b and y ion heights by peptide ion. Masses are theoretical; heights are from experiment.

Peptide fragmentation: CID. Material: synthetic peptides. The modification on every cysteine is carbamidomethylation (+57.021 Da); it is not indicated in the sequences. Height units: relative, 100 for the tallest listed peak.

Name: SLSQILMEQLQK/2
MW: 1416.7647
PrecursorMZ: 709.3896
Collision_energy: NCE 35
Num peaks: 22
275.171 8 y2
288.155 4 b3
388.255 20 y3
416.214 10 b4
501.786 8 y8^2
516.314 39 y4
529.298 31 b5
565.816 10 y9^2
609.332 22 y10^2
642.382 35 b6
645.357 53 y5
665.874 14 y11^2
773.423 22 b7
776.397 76 y6
889.481 100 y7
902.465 24 b8
1002.565 24 y8
1030.524 18 b9
1130.624 6 y9
1143.608 22 b10
1217.656 10 y10
1271.666 33 b11

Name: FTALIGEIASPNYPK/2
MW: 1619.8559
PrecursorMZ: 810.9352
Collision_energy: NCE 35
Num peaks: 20
244.166 5 y2
388.701 1 y7^2
407.229 3 y3
433.245 5 b4
546.329 8 b5
603.350 2 b6
618.325 38 y5
705.357 100 y6
732.393 9 b7
776.394 26 y7
845.477 12 b8
889.478 14 y8
916.514 62 b9
1003.546 18 b10
1018.520 7 y9
1075.542 42 y10
1188.626 9 y11
1214.642 3 b12
1301.710 1 y12
1377.705 25 b13

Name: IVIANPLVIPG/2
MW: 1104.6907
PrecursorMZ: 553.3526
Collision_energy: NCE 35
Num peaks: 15
173.092 26 y2
213.160 3 b2
286.176 13 y3
326.244 5 b3
385.245 3 y4
397.281 3 b4
498.329 11 y5
511.324 67 b5
595.381 7 y6
709.424 3 y7
721.461 1 b7
780.461 4 y8
820.529 17 b8
893.545 5 y9
933.613 100 b9

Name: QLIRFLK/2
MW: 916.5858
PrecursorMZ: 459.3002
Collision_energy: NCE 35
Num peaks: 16
147.113 32 y1
242.150 20 b2
260.197 7 y2
282.187 1 y4^2
329.705 6 b5^2
338.729 1 y5^2
355.234 8 b3
386.247 78 b6^2
395.271 3 y6^2
407.265 13 y3
511.335 6 b4
563.366 23 y4
658.404 19 b5
676.450 93 y5
771.488 100 b6
789.535 24 y6

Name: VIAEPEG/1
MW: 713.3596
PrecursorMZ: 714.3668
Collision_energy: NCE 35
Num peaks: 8
213.160 1 b2
284.197 3 b3
302.135 100 y3
413.239 25 b4
431.177 6 y4
502.214 9 y5
510.292 2 b5
639.335 10 b6

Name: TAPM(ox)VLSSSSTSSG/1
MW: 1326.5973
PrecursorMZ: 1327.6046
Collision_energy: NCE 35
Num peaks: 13
629.333 7 b6
699.279 5 y8
716.365 3 b7
803.397 3 b8
812.363 5 y9
890.429 5 b9
911.432 3 y10
977.461 5 b10
1058.467 2 y11
1078.509 3 b11
1155.520 100 y12
1165.541 7 b12
1252.573 8 b13

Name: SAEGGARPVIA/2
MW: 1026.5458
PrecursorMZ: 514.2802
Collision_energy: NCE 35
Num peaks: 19
159.076 3 b2
203.139 6 y2
288.119 5 b3
345.140 3 b4
399.260 21 y4
402.162 2 b5
413.214 5 b9^2
435.246 21 y9^2
469.756 100 b10^2
470.764 3 y10^2
473.199 4 b6
555.361 9 y5
626.398 4 y6
629.300 23 b7
683.420 8 y7
740.441 21 y8
825.421 20 b9
869.484 6 y9
938.505 2 b10

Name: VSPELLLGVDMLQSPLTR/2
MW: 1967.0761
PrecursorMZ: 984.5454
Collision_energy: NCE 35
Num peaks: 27
486.303 44 y4
526.287 5 b5
573.336 77 y5
639.371 12 b6
665.363 3 y12^2
701.394 43 y6
721.905 2 y13^2
752.455 41 b7
809.477 19 b8
814.478 23 y7
891.495 53 y16^2
908.545 44 b9
935.011 2 y17^2
945.519 18 y8
1023.572 9 b10
1060.546 70 y9
1154.613 18 b11
1159.614 22 y10
1216.635 100 y11
1267.697 39 b12
1329.719 29 y12
1395.755 67 b13
1442.804 11 y13
1482.787 36 b14
1555.888 2 y14
1692.924 3 b16
1793.972 7 b17

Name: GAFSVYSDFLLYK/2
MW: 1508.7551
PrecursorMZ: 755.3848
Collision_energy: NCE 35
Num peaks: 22
276.134 1 b3
310.176 9 y2
363.166 3 b4
423.260 10 y3
462.235 10 b5
536.344 7 y4
617.821 1 y10^2
625.298 7 b6
683.413 6 y5
691.356 20 y11^2
712.330 8 b7
726.874 23 y12^2
798.440 12 y6
827.357 3 b8
885.472 32 y7
974.425 5 b9
1048.535 100 y8
1087.510 9 b10
1147.603 10 y9
1200.594 11 b11
1234.635 8 y10
1363.657 7 b12

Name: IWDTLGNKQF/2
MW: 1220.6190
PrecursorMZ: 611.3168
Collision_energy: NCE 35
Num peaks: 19
294.145 11 y2
300.171 30 b2
415.198 17 b3
422.240 15 y3
464.748 5 b8^2
516.245 14 b4
528.777 100 b9^2
536.283 7 y4
554.775 11 y9^2
593.304 74 y5
629.329 22 b5
686.351 4 b6
706.388 11 y6
800.394 6 b7
807.436 15 y7
922.463 45 y8
928.489 25 b8
1056.547 22 b9
1108.542 3 y9

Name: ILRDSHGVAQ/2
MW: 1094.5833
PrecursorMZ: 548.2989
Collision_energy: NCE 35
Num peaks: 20
218.114 12 y2
227.175 1 b2
361.701 3 b6^2
374.203 4 y4
383.277 3 b3
390.212 27 b7^2
435.215 3 y8^2
439.746 52 b8^2
475.264 100 b9^2
491.757 3 y9^2
498.303 16 b4
511.262 3 y5
585.336 3 b5
598.294 5 y6
713.321 2 y7
722.394 21 b6
779.416 6 b7
869.422 3 y8
878.484 30 b8
949.521 17 b9